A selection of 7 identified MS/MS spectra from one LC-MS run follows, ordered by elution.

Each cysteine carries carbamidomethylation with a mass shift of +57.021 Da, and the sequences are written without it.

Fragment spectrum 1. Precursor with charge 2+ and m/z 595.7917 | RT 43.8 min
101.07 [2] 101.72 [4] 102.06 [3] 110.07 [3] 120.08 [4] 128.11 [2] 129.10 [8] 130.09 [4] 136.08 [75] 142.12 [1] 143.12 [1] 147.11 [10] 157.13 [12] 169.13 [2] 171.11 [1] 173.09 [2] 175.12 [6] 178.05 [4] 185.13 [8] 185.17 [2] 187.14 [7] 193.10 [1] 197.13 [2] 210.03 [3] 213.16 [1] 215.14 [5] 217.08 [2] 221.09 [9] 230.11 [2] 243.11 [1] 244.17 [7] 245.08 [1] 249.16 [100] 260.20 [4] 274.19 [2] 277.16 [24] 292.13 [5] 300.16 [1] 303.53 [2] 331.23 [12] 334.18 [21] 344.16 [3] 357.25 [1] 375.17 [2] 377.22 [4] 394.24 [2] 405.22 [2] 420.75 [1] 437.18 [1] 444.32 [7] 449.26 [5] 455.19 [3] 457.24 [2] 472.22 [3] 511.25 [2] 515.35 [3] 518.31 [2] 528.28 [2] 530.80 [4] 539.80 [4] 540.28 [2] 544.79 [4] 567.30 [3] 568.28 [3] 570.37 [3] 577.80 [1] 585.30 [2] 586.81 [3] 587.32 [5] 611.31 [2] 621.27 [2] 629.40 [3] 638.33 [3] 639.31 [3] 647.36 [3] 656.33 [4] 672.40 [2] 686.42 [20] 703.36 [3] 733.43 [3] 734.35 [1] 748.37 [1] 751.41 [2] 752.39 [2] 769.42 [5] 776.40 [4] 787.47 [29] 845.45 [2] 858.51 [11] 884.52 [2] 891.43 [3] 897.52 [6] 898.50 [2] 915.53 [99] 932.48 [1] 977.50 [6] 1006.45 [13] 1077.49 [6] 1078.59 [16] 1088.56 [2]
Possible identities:
1. LADDEEMLVR: 0.90
Formula: C49H83N13O19S
Peak labels:
* 175.12 = y1
* 274.19 = y2
* 518.31 = y4
* 647.36 = y5
* 776.40 = y6
* 891.43 = y7
* 1006.45 = y8
* 1077.49 = y9
* 185.13 = b2
* 300.16 = b3
* 157.13 = a2
* 102.06 = imm E

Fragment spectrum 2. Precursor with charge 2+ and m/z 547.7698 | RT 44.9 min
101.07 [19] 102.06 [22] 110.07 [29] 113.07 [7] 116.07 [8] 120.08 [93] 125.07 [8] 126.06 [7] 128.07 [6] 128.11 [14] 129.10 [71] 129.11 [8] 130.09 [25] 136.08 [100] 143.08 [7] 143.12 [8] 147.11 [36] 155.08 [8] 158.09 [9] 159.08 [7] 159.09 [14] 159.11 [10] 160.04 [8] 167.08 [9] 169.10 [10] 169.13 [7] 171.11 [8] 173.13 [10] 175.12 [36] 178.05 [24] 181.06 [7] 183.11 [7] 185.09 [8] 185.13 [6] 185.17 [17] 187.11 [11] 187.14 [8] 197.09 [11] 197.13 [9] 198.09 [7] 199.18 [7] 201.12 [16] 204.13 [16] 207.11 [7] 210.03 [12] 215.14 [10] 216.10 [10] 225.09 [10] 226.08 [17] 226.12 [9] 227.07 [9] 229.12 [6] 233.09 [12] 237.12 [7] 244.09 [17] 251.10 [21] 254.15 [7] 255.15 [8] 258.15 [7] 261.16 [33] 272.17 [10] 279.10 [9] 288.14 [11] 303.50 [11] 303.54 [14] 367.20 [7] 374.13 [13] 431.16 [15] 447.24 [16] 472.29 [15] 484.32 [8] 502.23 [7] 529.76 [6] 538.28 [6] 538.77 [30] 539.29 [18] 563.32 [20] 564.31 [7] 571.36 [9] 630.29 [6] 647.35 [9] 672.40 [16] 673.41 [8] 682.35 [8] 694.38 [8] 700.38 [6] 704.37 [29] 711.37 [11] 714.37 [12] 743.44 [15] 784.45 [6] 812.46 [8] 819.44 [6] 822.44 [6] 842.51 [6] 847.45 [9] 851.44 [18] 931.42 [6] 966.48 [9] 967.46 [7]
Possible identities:
1. QDFGVTWNK: 0.99
Formula: C50H71N13O15
Peak labels:
* 147.11 = y1
* 261.16 = y2
* 447.24 = y3
* 647.35 = y5
* 704.37 = y6
* 851.44 = y7
* 966.48 = y8
* 244.09 = b2
* 129.10 = y1-H2O
* 130.09 = y1-NH3
* 226.08 = b2-H2O
* 227.07 = b2-NH3
* 374.13 = b3-NH3
* 431.16 = b4-NH3
* 630.29 = b6-H2O
* 101.07 = a1
* 216.10 = a2
* 538.77 = precursor-H2O++
* 258.15 = internal GVT
* 120.08 = imm F
* 159.09 = imm W

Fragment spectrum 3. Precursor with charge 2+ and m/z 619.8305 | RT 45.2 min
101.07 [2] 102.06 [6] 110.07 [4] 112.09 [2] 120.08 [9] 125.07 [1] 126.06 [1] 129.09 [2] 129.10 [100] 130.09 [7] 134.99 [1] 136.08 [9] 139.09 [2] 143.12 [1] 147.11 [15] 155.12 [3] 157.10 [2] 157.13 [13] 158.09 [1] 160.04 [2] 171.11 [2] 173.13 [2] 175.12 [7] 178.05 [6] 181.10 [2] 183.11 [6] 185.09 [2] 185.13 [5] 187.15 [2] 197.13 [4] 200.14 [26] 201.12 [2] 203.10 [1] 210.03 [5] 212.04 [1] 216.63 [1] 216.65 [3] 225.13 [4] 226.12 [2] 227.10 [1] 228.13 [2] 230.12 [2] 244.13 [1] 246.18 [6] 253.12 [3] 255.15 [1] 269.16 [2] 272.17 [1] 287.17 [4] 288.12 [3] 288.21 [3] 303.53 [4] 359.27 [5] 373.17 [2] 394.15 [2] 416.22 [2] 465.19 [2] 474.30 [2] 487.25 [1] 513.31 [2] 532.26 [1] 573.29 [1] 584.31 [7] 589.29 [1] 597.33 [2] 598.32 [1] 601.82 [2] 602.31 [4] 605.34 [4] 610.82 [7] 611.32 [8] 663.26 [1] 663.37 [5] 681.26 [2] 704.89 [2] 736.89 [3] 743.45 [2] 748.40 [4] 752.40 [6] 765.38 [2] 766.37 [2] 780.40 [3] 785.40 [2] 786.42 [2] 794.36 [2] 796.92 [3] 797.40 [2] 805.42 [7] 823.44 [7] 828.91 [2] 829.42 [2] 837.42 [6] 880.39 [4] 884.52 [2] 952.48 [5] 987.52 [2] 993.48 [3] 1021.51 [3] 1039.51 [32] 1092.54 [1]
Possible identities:
1. AKSEAFMDIVK: 0.99
Formula: C55H91N13O17S
Peak labels:
* 147.11 = y1
* 246.18 = y2
* 359.27 = y3
* 474.30 = y4
* 605.34 = y5
* 752.40 = y6
* 823.44 = y7
* 952.48 = y8
* 1039.51 = y9
* 584.31 = y10++
* 200.14 = b2
* 287.17 = b3
* 416.22 = b4
* 487.25 = b5
* 244.13 = b5++
* 880.39 = b8
* 993.48 = b9
* 1092.54 = b10
* 129.10 = y1-H2O
* 130.09 = y1-NH3
* 805.42 = y7-H2O
* 1021.51 = y9-H2O
* 183.11 = b2-NH3
* 269.16 = b3-H2O
* 610.82 = precursor-H2O++
* 611.32 = precursor-NH3++
* 288.12 = internal SEA
* 394.15 = internal FMD
* 102.06 = imm E
* 120.08 = imm F

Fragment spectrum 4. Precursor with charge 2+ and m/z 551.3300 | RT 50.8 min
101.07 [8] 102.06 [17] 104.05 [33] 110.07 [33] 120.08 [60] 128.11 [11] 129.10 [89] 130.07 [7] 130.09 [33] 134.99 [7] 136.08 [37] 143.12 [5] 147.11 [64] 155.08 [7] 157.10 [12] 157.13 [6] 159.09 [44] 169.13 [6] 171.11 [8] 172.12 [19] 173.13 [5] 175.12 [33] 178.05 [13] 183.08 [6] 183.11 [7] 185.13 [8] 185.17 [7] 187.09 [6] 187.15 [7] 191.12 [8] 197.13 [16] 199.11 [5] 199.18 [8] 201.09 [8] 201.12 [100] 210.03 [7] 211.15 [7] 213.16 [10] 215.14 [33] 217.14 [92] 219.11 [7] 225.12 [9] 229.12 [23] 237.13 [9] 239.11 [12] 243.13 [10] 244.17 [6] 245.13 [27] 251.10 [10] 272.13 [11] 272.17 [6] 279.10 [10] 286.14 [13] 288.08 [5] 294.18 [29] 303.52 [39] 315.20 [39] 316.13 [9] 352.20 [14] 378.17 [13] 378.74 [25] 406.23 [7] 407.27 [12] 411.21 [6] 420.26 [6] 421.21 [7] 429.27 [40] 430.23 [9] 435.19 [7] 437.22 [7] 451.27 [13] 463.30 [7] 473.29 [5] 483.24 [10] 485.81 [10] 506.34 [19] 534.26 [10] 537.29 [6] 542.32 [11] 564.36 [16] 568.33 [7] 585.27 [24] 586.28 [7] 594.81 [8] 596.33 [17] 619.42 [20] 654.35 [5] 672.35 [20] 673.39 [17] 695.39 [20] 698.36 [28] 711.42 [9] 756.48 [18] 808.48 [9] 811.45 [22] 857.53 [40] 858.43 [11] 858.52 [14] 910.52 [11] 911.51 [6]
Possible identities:
1. MLTHIVLFK: 0.99
Formula: C53H88N12O11S
Peak labels:
* 147.11 = y1
* 294.18 = y2
* 407.27 = y3
* 506.34 = y4
* 619.42 = y5
* 756.48 = y6
* 378.74 = y6++
* 857.53 = y7
* 429.27 = y7++
* 485.81 = y8++
* 245.13 = b2
* 483.24 = b4
* 596.33 = b5
* 695.39 = b6
* 808.48 = b7
* 129.10 = y1-H2O
* 130.09 = y1-NH3
* 420.26 = y7-H2O++
* 217.14 = a2
* 542.32 = precursor-H2O++
* 352.20 = internal LTH
* 451.27 = internal THIV
* 463.30 = internal HIVL
* 104.05 = imm M
* 110.07 = imm H
* 120.08 = imm F

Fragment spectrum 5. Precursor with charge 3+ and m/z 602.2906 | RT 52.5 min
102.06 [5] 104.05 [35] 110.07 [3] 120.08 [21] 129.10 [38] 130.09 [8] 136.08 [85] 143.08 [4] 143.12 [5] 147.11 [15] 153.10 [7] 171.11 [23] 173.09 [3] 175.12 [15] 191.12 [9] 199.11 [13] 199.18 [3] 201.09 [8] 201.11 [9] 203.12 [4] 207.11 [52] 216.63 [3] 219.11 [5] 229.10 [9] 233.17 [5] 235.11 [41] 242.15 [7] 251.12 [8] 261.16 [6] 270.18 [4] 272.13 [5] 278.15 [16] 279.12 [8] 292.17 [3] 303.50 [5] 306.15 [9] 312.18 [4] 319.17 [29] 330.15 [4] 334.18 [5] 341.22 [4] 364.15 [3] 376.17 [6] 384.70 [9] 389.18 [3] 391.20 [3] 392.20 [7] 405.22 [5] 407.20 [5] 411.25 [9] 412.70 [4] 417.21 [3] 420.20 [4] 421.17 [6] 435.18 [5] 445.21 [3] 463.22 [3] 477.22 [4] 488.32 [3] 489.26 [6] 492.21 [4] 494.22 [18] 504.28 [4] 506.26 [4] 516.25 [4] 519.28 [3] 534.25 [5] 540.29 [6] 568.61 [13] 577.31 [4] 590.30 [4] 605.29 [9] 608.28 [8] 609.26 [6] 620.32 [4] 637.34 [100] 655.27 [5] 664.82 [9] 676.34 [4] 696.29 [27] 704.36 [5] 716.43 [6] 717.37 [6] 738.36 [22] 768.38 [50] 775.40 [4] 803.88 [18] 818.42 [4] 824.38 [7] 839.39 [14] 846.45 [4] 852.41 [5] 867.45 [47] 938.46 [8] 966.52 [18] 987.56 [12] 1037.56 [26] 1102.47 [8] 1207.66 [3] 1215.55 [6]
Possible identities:
1. TPMFLLDYKSSDEMK: 0.99
Formula: C80H125N17O26S2
Peak labels:
* 147.11 = y1
* 278.15 = y2
* 407.20 = y3
* 609.26 = y5
* 696.29 = y6
* 824.38 = y7
* 412.70 = y7++
* 494.22 = y8++
* 1102.47 = y9
* 1215.55 = y10
* 608.28 = y10++
* 664.82 = y11++
* 738.36 = y12++
* 803.88 = y13++
* 852.41 = y14++
* 568.61 = y14+++
* 199.11 = b2
* 330.15 = b3
* 477.22 = b4
* 590.30 = b5
* 818.42 = b7
* 129.10 = y1-H2O
* 130.09 = y1-NH3
* 389.18 = y3-H2O
* 171.11 = a2
* 376.17 = internal PMF
* 392.20 = internal MFL
* 717.37 = internal PMFLLD
* 102.06 = imm E
* 104.05 = imm M
* 120.08 = imm F
* 136.08 = imm Y

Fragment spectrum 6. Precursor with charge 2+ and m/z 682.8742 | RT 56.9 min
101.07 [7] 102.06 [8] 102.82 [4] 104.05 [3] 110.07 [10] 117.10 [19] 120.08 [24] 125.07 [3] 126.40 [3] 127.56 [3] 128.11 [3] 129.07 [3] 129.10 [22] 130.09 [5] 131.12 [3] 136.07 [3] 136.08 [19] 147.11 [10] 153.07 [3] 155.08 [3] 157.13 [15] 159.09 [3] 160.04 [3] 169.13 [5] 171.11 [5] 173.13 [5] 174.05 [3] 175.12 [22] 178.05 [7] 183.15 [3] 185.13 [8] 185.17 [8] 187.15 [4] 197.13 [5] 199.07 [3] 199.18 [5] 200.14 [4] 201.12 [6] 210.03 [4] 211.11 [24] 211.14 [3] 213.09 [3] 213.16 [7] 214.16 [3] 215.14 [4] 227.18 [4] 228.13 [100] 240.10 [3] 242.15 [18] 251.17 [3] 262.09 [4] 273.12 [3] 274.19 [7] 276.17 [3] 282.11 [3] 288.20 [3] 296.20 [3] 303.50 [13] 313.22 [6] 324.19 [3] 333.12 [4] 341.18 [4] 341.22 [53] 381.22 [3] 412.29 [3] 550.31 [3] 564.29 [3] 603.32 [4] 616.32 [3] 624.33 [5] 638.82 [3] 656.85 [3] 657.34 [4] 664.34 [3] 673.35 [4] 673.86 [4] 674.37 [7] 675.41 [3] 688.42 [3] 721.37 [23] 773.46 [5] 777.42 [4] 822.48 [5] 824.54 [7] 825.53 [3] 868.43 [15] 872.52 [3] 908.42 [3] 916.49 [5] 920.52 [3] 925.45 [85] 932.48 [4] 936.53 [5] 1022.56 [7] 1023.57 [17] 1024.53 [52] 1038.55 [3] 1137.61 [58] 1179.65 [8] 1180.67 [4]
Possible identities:
1. VQLVGFGNFEVR: 0.99
Formula: C63H97N17O17
Peak labels:
* 175.12 = y1
* 274.19 = y2
* 550.31 = y4
* 664.34 = y5
* 721.37 = y6
* 868.43 = y7
* 925.45 = y8
* 1024.53 = y9
* 1137.61 = y10
* 228.13 = b2
* 341.22 = b3
* 908.42 = y8-NH3
* 624.33 = y11-H2O++
* 211.11 = b2-NH3
* 324.19 = b3-NH3
* 200.14 = a2
* 313.22 = a3
* 673.86 = precursor-H2O++
* 185.17 = internal LV-CO
* 213.16 = internal LV
* 214.16 = internal QL-CO
* 242.15 = internal QL
* 101.07 = imm Q
* 102.06 = imm E
* 120.08 = imm F

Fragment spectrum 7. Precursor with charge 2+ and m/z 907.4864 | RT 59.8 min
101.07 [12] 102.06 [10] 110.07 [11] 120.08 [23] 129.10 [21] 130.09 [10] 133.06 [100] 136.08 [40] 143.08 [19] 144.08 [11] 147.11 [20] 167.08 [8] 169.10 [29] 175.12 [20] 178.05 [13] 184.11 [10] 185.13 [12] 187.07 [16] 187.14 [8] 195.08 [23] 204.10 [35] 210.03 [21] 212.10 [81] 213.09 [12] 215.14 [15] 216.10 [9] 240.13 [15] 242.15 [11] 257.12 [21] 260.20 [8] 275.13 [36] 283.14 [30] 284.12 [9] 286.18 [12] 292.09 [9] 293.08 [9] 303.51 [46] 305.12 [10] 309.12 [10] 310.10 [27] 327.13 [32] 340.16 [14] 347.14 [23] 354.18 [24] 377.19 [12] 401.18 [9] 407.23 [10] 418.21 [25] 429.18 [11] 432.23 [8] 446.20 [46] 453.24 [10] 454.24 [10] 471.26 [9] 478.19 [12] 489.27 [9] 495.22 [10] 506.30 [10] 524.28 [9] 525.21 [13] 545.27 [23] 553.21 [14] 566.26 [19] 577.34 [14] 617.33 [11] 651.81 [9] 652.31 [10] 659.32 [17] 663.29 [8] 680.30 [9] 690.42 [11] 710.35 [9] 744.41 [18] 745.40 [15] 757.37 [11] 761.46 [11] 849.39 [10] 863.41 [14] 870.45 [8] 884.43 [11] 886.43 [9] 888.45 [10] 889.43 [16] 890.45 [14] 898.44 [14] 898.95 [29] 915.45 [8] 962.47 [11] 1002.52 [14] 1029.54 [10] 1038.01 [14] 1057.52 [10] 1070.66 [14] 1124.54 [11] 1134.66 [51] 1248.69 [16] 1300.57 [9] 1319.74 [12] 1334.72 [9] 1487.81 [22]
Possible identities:
1. NPDPAANPYLALAVM(ox)LK: 0.99
Formula: C82H132N20O24S
Peak labels:
* 147.11 = y1
* 260.20 = y2
* 407.23 = y3
* 506.30 = y4
* 577.34 = y5
* 690.42 = y6
* 761.46 = y7
* 1134.66 = y10
* 1319.74 = y12
* 1487.81 = y14
* 744.41 = y14++
* 212.10 = b2
* 327.13 = b3
* 495.22 = b5
* 566.26 = b6
* 680.30 = b7
* 1124.54 = b11
* 129.10 = y1-H2O
* 130.09 = y1-NH3
* 489.27 = y4-NH3
* 1070.66 = y10-CH4SO
* 195.08 = b2-NH3
* 309.12 = b3-H2O
* 310.10 = b3-NH3
* 478.19 = b5-NH3
* 184.11 = a2
* 652.31 = a7
* 240.13 = internal PAA
* 257.12 = internal AAN
* 283.14 = internal ANP
* 284.12 = internal DPA
* 354.18 = internal PAAN
* 446.20 = internal ANPY
* 136.08 = imm Y

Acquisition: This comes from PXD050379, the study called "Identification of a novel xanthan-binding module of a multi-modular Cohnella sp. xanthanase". Species of origin: Cohnella sp. Sample details: strain: 56 VKM B-36720; genome: JAZDQE000000000; material: culture supernatant (secretome); extract: in-gel tryptic digest. The sample was digested using trypsin. Fragmentation by HCD; spectra measured on Q Exactive HF.